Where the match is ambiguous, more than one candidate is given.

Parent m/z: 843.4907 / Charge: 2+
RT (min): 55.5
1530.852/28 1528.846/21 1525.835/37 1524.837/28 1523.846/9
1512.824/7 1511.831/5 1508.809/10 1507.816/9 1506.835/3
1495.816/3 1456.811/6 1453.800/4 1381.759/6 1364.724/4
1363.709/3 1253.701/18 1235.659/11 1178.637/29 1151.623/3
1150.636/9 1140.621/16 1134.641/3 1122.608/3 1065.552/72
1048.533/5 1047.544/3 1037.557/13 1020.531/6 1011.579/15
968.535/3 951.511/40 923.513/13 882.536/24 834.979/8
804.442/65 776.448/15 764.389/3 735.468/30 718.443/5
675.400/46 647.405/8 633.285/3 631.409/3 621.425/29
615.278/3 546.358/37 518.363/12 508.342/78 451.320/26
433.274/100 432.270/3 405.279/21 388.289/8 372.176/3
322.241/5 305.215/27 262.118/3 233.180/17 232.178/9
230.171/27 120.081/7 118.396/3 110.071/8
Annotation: 451.320 (y1+ +K(+304.21)), 508.342 (y2+ +G), 621.425 (y3+ +I), 735.468 (y4+ +N), 882.536 (y5+ +F), 1011.579 (y6+ +E), 1140.621 (y7+ +E), 1253.701 (y8+ +I), 433.274 (b1+ +(+304.21)-Q), 546.358 (b2+ +I), 675.400 (b3+ +E), 804.442 (b4+ +E), 951.511 (b5+ +F), 1065.552 (b6+ +N), 1178.637 (b7+ +I), 1235.659 (b8+ +G), 718.443 (y4-NH3+), 1122.608 (y7-H2O+), 1047.544 (b6-H2O+), 1048.533 (b6-NH3+), 405.279 (a1+), 518.363 (a2+), 647.405 (a3+), 776.448 (a4+), 923.513 (a5+), 1037.557 (a6+), 1150.636 (a7+), 834.979 (precursor-NH3++), 262.118 (int FN), 372.176 (int IEE), 120.081 (immonium F), 305.215 (cleaved tag)
Best hit: (+304.21)-QIEEFNIGK(+304.21)
Confidence: 99%
Mods: a TMTpro tag on the N-terminus and a TMTpro tag on K9; Molecular formula: C64[13C]14H126N14[15N]4O22; Monoisotopic mass: 1684.9645 Da; Explained intensity: 73%; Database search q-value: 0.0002; Protein's organism: Homo sapiens; Order not fixed by the main ion series: none

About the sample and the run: Species: Homo sapiens. Experimental condition: material: cells. Enzymatic digestion was performed using trypsin. Ion dissociation was performed by HCD.